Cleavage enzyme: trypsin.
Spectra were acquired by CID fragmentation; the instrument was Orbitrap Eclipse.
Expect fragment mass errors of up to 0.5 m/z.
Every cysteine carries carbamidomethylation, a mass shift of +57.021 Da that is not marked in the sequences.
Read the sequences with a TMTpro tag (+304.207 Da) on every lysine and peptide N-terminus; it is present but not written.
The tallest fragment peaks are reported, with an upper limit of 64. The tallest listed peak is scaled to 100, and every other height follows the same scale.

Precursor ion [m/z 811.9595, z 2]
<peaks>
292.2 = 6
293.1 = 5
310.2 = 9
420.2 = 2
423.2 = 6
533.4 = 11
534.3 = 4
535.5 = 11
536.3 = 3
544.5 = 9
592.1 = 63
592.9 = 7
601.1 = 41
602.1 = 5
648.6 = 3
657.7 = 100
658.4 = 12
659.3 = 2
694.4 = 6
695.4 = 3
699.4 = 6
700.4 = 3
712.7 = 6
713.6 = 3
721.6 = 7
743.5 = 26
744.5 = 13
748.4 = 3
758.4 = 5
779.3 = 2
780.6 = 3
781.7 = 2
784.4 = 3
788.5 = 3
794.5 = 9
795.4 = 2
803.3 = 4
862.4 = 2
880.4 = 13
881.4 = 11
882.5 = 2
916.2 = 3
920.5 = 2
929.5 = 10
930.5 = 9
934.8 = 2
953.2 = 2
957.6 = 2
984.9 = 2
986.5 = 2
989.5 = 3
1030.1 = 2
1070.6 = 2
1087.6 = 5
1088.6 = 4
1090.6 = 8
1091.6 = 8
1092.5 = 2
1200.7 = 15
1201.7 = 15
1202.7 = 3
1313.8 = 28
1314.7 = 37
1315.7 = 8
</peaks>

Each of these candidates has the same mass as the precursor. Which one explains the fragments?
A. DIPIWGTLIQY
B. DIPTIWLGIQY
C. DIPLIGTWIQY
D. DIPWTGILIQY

Which one? A, DIPIWGTLIQY. How many b and y ions does each candidate match? 14 for A, 10 for B, 9 for C and 9 for D.

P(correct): 99%
Fragment ions:
| m/z | ion |
|---|---|
| 292.2 | y2-18 |
| 310.2 | y2 |
| 420.2 | b1 |
| 423.2 | y3 |
| 533.4 | b2 |
| 534.3 | b2 13C |
| 536.3 | y4 |
| 694.4 | y6 |
| 695.4 | y6 13C |
| 743.5 | b4 |
| 744.5 | b4 13C |
| 862.4 | y7-18 |
| 880.4 | y7 |
| 929.5 | b5 |
| 986.5 | b6 |
| 1087.6 | b7 |
| 1088.6 | b7 13C |
| 1090.6 | y9 |
| 1200.7 | b8 |
| 1313.8 | b9 |